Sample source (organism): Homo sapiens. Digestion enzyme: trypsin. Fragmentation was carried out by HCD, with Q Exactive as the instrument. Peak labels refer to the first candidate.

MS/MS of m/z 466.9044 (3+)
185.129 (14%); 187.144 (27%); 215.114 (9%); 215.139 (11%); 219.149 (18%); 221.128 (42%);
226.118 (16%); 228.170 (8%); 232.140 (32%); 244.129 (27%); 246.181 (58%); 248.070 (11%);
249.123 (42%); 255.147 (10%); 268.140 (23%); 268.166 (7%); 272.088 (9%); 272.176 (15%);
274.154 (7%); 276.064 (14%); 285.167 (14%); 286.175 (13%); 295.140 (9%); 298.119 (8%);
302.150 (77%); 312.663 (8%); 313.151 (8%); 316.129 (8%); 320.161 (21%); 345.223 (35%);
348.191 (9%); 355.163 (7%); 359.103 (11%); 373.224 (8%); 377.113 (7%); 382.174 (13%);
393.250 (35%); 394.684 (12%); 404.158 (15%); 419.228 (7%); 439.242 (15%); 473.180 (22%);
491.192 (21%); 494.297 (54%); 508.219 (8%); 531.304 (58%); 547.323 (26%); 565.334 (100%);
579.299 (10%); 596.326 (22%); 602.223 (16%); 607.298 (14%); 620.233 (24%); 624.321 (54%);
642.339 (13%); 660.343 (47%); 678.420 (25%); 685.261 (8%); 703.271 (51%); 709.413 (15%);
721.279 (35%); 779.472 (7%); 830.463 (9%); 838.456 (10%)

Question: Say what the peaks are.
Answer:
ion	m/z
b2-H2O	226.118
y2-H2O	228.170
b2	244.129
y2	246.181
internal TLA-H2O	268.166
internal TLA	286.175
internal ATF-H2O	302.150
internal ATF	320.161
internal TFV	348.191
internal C[Carbamidomethyl]SE-H2O	359.103
internal C[Carbamidomethyl]SE	377.113
y3	393.250
b3	404.158
internal ATFV	419.228
b4-H2O	473.180
b4	491.192
y4	494.297
y5-H2O	547.323
y5	565.334
b5-H2O	602.223
b5	620.233
y6	678.420
b6-H2O	703.271
b6	721.279
y7	779.472

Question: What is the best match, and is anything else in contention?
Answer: KDC[Carbamidomethyl]SETLATFVK, probability 0.99

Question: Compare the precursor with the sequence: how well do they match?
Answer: +3.8 ppm, based on a calculated m/z of 466.9026.